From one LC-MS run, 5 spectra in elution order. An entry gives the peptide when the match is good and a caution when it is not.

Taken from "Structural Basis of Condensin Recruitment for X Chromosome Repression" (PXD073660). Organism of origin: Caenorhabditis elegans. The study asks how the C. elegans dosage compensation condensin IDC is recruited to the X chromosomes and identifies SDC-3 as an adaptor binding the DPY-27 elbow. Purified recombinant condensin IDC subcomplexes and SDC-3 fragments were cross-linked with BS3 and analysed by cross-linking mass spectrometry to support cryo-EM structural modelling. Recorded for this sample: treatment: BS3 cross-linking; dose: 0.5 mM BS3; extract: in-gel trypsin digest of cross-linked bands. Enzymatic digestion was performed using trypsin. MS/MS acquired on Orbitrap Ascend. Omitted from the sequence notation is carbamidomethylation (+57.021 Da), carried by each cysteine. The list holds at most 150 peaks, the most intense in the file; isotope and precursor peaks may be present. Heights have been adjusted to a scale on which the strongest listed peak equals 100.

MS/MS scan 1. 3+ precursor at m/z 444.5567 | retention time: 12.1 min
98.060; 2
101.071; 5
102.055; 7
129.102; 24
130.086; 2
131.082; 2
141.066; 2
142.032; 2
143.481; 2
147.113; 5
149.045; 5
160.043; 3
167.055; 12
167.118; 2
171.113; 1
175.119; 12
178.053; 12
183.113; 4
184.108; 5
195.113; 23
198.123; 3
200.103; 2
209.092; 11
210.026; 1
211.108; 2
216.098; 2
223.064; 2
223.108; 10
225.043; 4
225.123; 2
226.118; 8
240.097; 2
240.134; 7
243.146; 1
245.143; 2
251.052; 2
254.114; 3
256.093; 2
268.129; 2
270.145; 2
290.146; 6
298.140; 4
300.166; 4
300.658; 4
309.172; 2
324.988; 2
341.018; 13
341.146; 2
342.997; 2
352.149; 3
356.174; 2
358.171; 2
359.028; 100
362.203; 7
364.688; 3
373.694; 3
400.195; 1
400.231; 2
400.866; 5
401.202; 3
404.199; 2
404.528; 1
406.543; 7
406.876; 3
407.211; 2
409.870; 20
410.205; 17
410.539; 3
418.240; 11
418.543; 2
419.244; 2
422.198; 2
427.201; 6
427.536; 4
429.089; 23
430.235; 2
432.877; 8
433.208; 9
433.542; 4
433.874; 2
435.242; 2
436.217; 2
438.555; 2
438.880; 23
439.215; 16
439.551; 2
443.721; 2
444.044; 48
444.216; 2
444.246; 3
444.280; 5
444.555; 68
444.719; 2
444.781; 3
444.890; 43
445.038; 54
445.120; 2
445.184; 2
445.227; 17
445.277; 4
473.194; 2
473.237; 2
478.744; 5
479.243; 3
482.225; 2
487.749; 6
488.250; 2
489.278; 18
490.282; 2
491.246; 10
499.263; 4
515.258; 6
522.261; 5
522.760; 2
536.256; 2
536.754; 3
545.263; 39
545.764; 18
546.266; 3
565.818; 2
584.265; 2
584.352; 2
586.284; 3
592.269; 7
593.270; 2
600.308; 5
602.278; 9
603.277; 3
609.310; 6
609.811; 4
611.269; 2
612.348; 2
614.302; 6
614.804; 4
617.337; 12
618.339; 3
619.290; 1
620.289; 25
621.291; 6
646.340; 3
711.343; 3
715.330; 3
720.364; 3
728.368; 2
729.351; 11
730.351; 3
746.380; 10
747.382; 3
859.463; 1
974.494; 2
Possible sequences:
1. NKDS[+27.9949]IEQAKDR, probability 90%
PTMs: formylation on S4; Chemical formula: C53H90N18O22; Theoretical neutral mass: 1330.6477 Da
Interpreted peaks:
175.119	y1
290.146	y2
418.240	y3
489.278	y4
245.143	y4++
617.337	y5
309.172	y5++
746.380	y6
373.694	y6++
859.463	y7
430.235	y7++
974.494	y8
487.749	y8++
545.263	y9++
609.310	y10++
406.543	y10+++
243.146	b2
358.171	b3
586.284	b5
715.330	b6
422.198	b7++
400.231	y3-H2O
600.308	y5-NH3
300.166	y5-H2O++
300.658	y5-NH3++
728.368	y6-H2O
729.351	y6-NH3
364.688	y6-H2O++
478.744	y8-H2O++
536.256	y9-H2O++
536.754	y9-NH3++
226.118	b2-NH3
341.146	b3-NH3
438.555	precursor-H2O+++
438.880	precursor-NH3+++
444.555	precursor+++
101.071	imm. Q
102.055	imm. E
406.876	y10+++ M+1
407.211	y10+++ M+2
419.244	y3 M+1
439.215	precursor-NH3+++ M+1
439.551	precursor-NH3+++ M+2
444.890	precursor+++ M+1
479.243	y8-H2O++ M+1
488.250	y8++ M+1
490.282	y4 M+1
545.764	y9++ M+1
546.266	y9++ M+2
609.811	y10++ M+1
618.339	y5 M+1
730.351	y6-NH3 M+1
747.382	y6 M+1

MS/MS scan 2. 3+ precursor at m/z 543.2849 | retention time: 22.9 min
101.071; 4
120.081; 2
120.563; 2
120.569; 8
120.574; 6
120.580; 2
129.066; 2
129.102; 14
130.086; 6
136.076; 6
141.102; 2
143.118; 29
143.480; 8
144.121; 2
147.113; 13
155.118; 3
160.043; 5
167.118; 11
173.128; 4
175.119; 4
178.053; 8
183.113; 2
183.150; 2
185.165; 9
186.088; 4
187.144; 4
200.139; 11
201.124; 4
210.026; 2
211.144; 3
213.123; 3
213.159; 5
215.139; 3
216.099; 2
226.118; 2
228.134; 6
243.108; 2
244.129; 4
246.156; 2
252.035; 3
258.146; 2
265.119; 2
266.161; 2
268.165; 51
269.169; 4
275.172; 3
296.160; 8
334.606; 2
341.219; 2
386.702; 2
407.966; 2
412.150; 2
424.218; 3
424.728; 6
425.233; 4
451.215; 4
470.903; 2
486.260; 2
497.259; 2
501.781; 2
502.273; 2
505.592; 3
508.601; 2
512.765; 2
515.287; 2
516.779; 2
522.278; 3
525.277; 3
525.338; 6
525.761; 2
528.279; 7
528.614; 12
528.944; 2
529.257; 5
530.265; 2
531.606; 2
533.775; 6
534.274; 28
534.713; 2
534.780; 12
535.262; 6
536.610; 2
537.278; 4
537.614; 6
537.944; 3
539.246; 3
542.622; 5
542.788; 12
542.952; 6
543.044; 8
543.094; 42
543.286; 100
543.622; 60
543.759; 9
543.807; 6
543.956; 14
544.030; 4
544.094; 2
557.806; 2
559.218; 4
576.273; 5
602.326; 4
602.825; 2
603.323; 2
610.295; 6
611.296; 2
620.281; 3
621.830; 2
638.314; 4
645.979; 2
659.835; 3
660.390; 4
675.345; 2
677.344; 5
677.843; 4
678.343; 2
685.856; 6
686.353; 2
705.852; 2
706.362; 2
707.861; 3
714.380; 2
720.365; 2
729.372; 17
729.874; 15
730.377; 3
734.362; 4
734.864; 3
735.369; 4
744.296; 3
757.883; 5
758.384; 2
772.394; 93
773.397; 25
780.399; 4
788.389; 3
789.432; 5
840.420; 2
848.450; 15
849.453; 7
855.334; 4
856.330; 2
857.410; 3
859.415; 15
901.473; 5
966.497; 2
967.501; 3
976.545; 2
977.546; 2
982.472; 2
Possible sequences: no confident match

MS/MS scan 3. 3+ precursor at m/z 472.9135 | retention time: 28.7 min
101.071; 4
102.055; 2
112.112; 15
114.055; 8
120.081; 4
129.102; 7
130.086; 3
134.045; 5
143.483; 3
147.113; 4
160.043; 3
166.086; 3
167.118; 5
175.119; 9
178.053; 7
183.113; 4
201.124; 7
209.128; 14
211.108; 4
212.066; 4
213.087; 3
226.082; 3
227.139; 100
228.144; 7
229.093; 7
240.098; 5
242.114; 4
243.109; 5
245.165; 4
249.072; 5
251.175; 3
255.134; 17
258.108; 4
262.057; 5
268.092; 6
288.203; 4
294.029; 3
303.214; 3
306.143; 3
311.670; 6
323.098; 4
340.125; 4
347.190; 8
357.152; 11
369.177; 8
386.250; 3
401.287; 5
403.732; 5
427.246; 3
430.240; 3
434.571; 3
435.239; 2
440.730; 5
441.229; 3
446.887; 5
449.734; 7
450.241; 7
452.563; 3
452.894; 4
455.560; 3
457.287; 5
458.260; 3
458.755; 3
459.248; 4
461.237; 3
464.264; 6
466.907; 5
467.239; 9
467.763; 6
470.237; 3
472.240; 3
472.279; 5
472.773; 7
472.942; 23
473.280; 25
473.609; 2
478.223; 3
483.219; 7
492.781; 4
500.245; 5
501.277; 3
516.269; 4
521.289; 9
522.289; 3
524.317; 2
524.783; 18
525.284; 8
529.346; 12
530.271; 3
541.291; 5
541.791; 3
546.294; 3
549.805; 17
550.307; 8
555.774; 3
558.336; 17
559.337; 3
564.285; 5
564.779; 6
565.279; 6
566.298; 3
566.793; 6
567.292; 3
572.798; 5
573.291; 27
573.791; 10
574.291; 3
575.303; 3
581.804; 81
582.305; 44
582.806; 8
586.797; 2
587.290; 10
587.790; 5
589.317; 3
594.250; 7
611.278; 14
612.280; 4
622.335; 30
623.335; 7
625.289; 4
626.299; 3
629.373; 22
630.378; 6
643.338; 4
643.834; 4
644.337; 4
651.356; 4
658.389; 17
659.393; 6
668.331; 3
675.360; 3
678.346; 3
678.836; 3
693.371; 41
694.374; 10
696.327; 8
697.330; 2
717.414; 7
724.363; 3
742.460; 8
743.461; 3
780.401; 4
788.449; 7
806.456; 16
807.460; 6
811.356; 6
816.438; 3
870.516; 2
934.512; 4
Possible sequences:
1. [+26.0157]-DLNNQLATAM[+15.9949]RK, probability 75%
2. something unlisted, probability 25%
Interpreted peaks:
147.113	y1
303.214	y2
521.289	y4
622.335	y5
311.670	y5++
693.371	y6
347.190	y6++
806.456	y7
403.732	y7++
934.512	y8
467.763	y8++
524.783	y9++
581.804	y10++
255.134	b2
369.177	b3
483.219	b4
611.278	b5
724.363	b6
129.102	y1-H2O
130.086	y1-NH3
386.250	y3-CH4SO
457.287	y4-CH4SO
558.336	y5-CH4SO
629.373	y6-CH4SO
675.360	y6-H2O
742.460	y7-CH4SO
788.449	y7-H2O
870.516	y8-CH4SO
458.755	y8-H2O++
459.248	y8-NH3++
492.781	y9-CH4SO++
516.269	y9-NH3++
549.805	y10-CH4SO++
572.798	y10-H2O++
573.291	y10-NH3++
594.250	b5-NH3
114.055	a1
227.139	a2
466.907	precursor-H2O+++
467.239	precursor-NH3+++
229.093	NN internal
243.109	NQ internal
357.152	NNQ internal
470.237	LNNQ internal
101.071	imm. Q
228.144	a2 M+1
522.289	y4 M+1
525.284	y9++ M+1
550.307	y10-CH4SO++ M+1
559.337	y5-CH4SO M+1
573.791	y10-NH3++ M+1
574.291	y10-NH3++ M+2
582.305	y10++ M+1
582.806	y10++ M+2
612.280	b5 M+1
623.335	y5 M+1
630.378	y6-CH4SO M+1
694.374	y6 M+1
743.461	y7-CH4SO M+1
807.460	y7 M+1

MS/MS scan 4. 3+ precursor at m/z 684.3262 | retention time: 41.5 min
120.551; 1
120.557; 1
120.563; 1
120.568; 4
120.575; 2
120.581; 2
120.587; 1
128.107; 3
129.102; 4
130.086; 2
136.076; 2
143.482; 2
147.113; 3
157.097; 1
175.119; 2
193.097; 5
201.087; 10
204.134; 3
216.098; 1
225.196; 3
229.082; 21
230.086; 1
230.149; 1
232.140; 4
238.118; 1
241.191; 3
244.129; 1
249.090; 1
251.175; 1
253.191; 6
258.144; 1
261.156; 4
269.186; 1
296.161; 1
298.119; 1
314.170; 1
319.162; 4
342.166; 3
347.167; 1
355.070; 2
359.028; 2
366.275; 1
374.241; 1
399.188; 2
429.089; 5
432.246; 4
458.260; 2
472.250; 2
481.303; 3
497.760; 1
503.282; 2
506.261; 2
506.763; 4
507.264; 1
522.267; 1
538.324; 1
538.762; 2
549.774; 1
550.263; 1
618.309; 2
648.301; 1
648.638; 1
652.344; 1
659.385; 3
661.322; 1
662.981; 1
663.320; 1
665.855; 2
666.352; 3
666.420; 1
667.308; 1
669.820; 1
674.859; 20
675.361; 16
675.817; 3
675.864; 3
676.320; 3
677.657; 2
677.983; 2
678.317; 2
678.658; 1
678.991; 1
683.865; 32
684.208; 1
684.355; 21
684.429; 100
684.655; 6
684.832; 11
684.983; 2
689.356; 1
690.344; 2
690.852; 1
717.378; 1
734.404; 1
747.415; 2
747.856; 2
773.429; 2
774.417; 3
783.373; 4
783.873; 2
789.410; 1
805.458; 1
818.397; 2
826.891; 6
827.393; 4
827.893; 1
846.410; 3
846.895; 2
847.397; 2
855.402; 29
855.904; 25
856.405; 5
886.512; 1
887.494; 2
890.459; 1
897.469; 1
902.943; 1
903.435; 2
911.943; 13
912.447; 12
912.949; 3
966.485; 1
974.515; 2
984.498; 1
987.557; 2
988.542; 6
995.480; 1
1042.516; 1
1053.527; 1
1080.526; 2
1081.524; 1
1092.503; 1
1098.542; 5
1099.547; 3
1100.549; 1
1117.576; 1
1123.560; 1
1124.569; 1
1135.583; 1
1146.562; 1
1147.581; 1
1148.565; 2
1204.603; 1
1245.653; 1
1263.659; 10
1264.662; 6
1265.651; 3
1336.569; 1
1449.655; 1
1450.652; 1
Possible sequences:
1. [+26.0157]-SDIGSADNYQKEVDEINK, probability 80%
2. something unlisted, probability 20%
Interpreted peaks:
147.113	y1
261.156	y2
374.241	y3
503.282	y4
618.309	y5
717.378	y6
974.515	y8
690.344	y11++
747.856	y12++
783.373	y13++
826.891	y14++
855.402	y15++
911.943	y16++
229.082	b2
342.166	b3
399.188	b4
129.102	y1-H2O
130.086	y1-NH3
244.129	y2-NH3
846.895	y15-NH3++
902.943	y16-H2O++
903.435	y16-NH3++
201.087	a2
314.170	a3
216.098	GSA internal
258.144	IGS internal
136.076	imm. Y
230.086	b2 M+1
690.852	y11++ M+1
783.873	y13++ M+1
827.393	y14++ M+1
827.893	y14++ M+2
847.397	y15-NH3++ M+1
855.904	y15++ M+1
856.405	y15++ M+2
912.447	y16++ M+1
912.949	y16++ M+2

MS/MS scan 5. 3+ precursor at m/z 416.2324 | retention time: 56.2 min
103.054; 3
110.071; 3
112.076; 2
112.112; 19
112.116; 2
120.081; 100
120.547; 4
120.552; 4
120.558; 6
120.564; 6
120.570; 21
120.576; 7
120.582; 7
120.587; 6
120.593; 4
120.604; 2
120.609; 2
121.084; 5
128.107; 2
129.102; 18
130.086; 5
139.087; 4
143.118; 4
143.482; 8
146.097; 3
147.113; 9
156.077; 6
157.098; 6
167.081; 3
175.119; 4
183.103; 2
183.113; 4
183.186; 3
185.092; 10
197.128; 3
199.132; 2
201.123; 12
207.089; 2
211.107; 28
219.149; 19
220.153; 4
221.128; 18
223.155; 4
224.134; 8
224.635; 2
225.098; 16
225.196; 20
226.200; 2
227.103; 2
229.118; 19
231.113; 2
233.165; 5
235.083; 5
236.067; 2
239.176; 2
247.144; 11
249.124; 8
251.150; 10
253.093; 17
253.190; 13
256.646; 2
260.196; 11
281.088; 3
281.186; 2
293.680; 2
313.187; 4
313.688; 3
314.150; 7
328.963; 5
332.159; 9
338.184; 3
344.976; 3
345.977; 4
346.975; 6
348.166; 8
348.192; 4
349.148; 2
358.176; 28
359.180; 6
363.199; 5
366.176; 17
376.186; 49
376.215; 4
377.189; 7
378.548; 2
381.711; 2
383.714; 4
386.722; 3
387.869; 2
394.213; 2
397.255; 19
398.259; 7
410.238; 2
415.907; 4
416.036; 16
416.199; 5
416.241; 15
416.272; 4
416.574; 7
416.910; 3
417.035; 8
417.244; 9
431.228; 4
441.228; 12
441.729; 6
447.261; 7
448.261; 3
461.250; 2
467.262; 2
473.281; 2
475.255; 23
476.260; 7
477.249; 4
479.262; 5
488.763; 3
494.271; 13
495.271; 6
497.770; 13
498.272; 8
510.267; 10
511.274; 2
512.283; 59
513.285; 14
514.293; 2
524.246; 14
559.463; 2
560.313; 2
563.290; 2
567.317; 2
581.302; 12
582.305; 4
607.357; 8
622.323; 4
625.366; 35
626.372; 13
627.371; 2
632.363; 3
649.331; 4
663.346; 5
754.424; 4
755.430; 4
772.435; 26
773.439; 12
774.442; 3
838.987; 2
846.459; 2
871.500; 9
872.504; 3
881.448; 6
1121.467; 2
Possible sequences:
1. [+26.0157]-TTFVFLDHLK, probability 90%
PTMs: an acetaldehyde adduct on the N-terminus; Theoretical neutral mass: 1245.6758 Da
Interpreted peaks:
147.113	y1
260.196	y2
397.255	y3
199.132	y3++
512.283	y4
256.646	y4++
625.366	y5
313.187	y5++
772.435	y6
386.722	y6++
871.500	y7
560.313	y9++
229.118	b2
376.186	b3
475.255	b4
622.323	b5
129.102	y1-H2O
130.086	y1-NH3
494.271	y4-H2O
607.357	y5-H2O
754.424	y6-H2O
211.107	b2-H2O
358.176	b3-H2O
201.123	a2
348.192	a3
447.261	a4
219.149	FV-CO internal
221.128	TF-CO internal
223.155	HL-CO internal
225.098	DH-CO internal
231.113	TF-H2O internal
247.144	FV internal
249.124	TF internal
251.150	HL internal
253.093	DH internal
366.176	LDH internal
394.213	FVF internal
479.262	LDHL internal
110.071	imm. H
120.081	imm. F
220.153	FV-CO internal M+1
313.688	y5++ M+1
359.180	b3-H2O M+1
377.189	b3 M+1
398.259	y3 M+1
448.261	a4 M+1
476.260	b4 M+1
495.271	y4-H2O M+1
513.285	y4 M+1
514.293	y4 M+2
626.372	y5 M+1
627.371	y5 M+2
755.430	y6-H2O M+1
773.439	y6 M+1
774.442	y6 M+2
872.504	y7 M+1